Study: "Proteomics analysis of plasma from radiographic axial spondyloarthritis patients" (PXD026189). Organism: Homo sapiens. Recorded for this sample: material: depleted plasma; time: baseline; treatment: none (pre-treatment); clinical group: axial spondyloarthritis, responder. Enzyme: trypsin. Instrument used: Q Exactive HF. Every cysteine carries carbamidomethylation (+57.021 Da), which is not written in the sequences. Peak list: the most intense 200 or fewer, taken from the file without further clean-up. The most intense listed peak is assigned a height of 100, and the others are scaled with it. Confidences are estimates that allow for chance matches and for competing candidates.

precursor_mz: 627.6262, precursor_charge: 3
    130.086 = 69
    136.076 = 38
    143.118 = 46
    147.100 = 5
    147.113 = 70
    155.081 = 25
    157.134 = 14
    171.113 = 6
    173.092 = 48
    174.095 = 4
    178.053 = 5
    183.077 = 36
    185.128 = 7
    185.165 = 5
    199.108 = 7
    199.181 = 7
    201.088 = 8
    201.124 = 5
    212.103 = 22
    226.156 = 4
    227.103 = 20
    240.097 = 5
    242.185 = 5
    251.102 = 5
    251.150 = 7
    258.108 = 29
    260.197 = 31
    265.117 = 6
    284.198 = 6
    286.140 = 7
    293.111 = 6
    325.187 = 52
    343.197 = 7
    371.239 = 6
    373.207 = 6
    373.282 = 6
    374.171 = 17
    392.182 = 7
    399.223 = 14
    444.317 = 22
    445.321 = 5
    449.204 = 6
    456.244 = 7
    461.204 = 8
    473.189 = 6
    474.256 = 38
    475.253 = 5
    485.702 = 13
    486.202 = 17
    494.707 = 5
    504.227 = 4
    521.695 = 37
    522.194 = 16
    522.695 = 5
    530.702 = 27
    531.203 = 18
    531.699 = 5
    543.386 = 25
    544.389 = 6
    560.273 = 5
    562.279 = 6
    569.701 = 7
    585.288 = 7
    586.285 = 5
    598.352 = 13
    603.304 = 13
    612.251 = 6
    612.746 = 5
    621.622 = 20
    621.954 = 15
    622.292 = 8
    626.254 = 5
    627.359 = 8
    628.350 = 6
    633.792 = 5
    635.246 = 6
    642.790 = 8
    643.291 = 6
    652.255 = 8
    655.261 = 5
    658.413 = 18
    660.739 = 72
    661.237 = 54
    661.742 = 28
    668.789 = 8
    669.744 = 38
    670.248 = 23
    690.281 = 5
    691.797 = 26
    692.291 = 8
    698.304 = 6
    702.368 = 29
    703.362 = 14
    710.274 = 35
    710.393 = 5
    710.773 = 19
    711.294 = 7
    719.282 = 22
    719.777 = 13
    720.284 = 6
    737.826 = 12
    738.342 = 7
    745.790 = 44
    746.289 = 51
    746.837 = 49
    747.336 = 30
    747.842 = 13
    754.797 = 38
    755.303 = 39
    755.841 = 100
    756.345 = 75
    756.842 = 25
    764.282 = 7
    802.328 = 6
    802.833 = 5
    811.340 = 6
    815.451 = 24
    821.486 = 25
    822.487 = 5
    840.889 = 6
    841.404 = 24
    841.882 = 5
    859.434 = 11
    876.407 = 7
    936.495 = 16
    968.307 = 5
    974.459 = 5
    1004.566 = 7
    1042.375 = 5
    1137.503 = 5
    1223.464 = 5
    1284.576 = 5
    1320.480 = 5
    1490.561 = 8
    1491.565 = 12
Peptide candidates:
  EAGIPEFYDYDVALIK, carrying a calcium ion in place of two protons (+37.947 Da) at an undetermined site - probable, 90%
Protein's organism: Homo sapiens; Measured neutral mass: 1879.857 Da
Identified fragments: 130.086 is y1-NH3, 136.076 is imm(Y), 147.113 is y1, 173.092 is a2, 174.095 is a2 13C, 183.077 is b2-H2O, 201.088 is b2, 240.097 is b3-H2O, 242.185 is y2-H2O, 258.108 is b3, 260.197 is y2, 284.198 is int. VAL, 286.140 is int. DVA, 373.282 is y3, 374.171 is int. PEF, 399.223 is int. DVAL, 444.317 is y4, 445.321 is y4 13C, 449.204 is int. YDVA, 543.386 is y5, 544.389 is y5 13C, 621.622 is precursor-H2O 3+, 621.954 is precursor-H2O 3+ 13C, 622.292 is precursor-H2O 3+ 13C2, 633.792 is y10-H2O 2+, 642.790 is y10 2+, 643.291 is y10 2+ 13C, 658.413 is y6, 698.304 is y11-H2O 2+, 746.837 is y12-H2O 2+, 747.336 is y12-H2O 2+ 13C, 747.842 is y12-H2O 2+ 13C2, 755.841 is y12 2+, 756.345 is y12 2+ 13C, 756.842 is y12 2+ 13C2, 821.486 is y7, 822.487 is y7 13C, 840.889 is y14 2+, 876.407 is y15 2+, 974.459 is y8, 1042.375 is b9-H2O, 1137.503 is y9, 1223.464 is b10, 1284.576 is y10, 1320.480 is b11-H2O, 1490.561 is b13-H2O, 1491.565 is b13-H2O 13C